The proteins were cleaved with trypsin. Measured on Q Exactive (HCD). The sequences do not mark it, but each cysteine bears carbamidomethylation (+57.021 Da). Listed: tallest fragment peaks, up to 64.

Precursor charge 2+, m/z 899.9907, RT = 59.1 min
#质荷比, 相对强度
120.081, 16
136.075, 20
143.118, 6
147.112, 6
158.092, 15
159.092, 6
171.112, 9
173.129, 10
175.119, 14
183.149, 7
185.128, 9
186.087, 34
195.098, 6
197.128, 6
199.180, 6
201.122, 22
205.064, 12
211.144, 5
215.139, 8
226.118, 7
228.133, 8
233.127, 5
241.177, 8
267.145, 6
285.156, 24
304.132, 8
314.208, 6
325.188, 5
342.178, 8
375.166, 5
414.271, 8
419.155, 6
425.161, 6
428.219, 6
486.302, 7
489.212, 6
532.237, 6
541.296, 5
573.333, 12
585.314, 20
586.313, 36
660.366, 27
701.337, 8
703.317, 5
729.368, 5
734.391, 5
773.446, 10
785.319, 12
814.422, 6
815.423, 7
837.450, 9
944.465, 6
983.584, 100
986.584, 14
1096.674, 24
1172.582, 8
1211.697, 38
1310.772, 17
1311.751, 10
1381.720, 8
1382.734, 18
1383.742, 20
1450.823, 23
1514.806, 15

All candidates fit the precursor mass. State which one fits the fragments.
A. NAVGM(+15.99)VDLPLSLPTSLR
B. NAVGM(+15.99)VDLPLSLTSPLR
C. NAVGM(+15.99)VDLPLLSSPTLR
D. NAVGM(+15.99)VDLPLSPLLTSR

Choice C (NAVGM(+15.99)VDLPLLSSPTLR).

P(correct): 99%
Ion assignments:
175.12 → y1
486.30 → y4
573.33 → y5
660.37 → y6
773.45 → y7
983.58 → y9
1096.67 → y10
1211.70 → y11
1310.77 → y12
1514.81 → y14
186.09 → b2
285.16 → b3
342.18 → b4
489.21 → b5
703.32 → b7
1450.82 → y14-CH4SO
267.15 → b3-H2O
158.09 → a2
143.12 → internal AV-CO
171.11 → internal AV
173.13 → internal LS-CO
183.15 → internal LP-CO
197.13 → internal TL-H2O
201.12 → internal LS
205.06 → internal GM(+15.99)
211.14 → internal LP
215.14 → internal TL
228.13 → internal AVG
304.13 → internal VGM(+15.99)
314.21 → internal LLS
375.17 → internal AVGM(+15.99)
419.16 → internal GM(+15.99)VD